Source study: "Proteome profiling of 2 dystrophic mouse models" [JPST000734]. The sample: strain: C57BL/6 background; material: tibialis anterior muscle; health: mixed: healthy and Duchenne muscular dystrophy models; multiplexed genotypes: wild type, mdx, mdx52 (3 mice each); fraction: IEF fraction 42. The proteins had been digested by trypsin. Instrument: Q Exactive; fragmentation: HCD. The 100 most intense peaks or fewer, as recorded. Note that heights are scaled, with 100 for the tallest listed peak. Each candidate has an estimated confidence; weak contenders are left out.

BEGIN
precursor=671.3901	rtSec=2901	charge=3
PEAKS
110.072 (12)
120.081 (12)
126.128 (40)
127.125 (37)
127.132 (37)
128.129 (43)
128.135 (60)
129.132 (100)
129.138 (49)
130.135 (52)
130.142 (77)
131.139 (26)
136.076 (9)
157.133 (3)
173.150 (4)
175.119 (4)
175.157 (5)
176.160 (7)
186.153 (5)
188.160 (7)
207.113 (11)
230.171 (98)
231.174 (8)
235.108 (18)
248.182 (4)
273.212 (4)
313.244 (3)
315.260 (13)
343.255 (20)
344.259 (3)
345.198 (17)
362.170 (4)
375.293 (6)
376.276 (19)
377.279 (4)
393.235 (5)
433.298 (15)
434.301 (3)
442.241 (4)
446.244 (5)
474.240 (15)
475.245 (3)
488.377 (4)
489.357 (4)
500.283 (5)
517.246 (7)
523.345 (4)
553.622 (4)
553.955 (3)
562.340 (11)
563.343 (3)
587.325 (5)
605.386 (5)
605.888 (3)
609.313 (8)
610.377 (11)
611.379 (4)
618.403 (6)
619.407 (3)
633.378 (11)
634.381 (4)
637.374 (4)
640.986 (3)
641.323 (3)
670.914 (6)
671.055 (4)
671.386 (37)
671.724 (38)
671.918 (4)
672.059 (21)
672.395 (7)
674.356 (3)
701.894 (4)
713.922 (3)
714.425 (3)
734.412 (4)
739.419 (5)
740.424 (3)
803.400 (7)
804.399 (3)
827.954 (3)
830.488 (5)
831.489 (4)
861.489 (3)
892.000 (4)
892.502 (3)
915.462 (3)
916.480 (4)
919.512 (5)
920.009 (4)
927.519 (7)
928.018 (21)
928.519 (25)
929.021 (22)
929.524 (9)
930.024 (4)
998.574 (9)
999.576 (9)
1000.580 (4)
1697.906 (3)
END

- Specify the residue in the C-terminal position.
  That is lysine (K).

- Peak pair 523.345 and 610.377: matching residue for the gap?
  The peaks are 87.032 apart, matching serine (S) with residue mass 87.032.

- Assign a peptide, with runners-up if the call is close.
  (tmt)-DEISELK(tmt)ESFK(tmt)
Est. probability: 0.99
Next best: none in contention

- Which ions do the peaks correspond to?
  376.276 = y1+, 523.345 = y2+, 610.377 = y3+, 739.419 = y4+, 605.386 = y6++, 345.198 = b1+, 474.240 = b2+, 587.325 = b3+, 674.356 = b4+, 803.400 = b5+, 916.480 = b6+, 637.374 = b7++, 701.894 = b8++, 446.244 = a2+, 671.386 = prec+++, 120.081 = immonium F, 230.171 = cleaved tag, 126.128 = reporter ion, 127.125 = reporter ion, 127.132 = reporter ion, 128.129 = reporter ion, 128.135 = reporter ion, 129.132 = reporter ion, 129.138 = reporter ion, 130.135 = reporter ion, 130.142 = reporter ion, 131.139 = reporter ion, 231.174 = cleaved tag iso1, 377.279 = y1+ iso1, 475.245 = b2+ iso1, 605.888 = y6++ iso1, 611.379 = y3+ iso1, 671.724 = prec+++ iso1, 672.059 = prec+++ iso2, 672.395 = prec+++ iso3, 740.424 = y4+ iso1, 804.399 = b5+ iso1

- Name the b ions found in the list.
  b1, b2, b3, b4, b5, b6, b7 and b8.

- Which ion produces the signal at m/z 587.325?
  You are looking at b3+ at m/z 587.325, which corresponds to the first 3 residues (DEI), charge 1+.

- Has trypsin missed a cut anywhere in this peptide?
  No cut occurred after K7, so the count is 1.